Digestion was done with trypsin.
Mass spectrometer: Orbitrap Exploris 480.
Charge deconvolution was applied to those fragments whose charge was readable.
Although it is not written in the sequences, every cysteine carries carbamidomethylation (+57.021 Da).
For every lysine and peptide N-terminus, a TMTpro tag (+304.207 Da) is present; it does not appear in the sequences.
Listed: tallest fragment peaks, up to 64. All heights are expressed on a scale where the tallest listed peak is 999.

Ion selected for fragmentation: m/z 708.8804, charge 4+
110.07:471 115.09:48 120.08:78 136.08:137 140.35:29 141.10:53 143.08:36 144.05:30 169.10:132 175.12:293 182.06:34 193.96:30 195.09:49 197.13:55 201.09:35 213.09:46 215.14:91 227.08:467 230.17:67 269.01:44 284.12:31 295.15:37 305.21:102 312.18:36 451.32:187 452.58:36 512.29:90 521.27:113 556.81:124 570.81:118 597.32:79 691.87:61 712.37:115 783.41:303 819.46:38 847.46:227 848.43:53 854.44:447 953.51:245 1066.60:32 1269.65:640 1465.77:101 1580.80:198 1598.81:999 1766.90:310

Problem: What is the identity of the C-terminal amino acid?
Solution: Arginine, R.

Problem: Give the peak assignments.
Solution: 175.12 = y1 +R, 312.18 = y2 +H, 512.29 = y4 +LS, 712.37 = y6 +AE, 783.41 = y7 +A, 854.44 = y8 +A, 953.51 = y9 +V, 1066.60 = y10 +I, 597.32 = b2 +YE, 847.46 = b4 +LH, 521.27 = b6^2+ +HG, 570.81 = b7^2+ +V, 1269.65 = b8 +E, 691.87 = b9^2+ +I, 1598.81 = b11 +TD, 848.43 = b12^2+ +P, 1766.90 = b13 +A, 295.15 = y2-NH3, 1465.77 = b10-H2O, 1580.80 = b11-H2O, 819.46 = a4, 115.09 = internal AA-CO, 141.10 = internal PA-CO, 143.08 = internal AA, 169.10 = internal PA, 195.09 = internal HG, 197.13 = internal IT-H2O, 201.09 = internal AE, 213.09 = internal DP, 215.14 = internal IT, 284.12 = internal DPA, 110.07 = immonium H, 136.08 = immonium Y, 305.21 = intact tag

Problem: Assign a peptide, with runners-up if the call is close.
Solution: YELHHGVEITDPAIVAAAELSHR
ID confidence: 0.99

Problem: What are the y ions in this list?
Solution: y1, y2, y4, y6, y7, y8, y9 and y10.

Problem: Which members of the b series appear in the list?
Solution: b2, b4, b6, b7, b8, b9, b11, b12 and b13.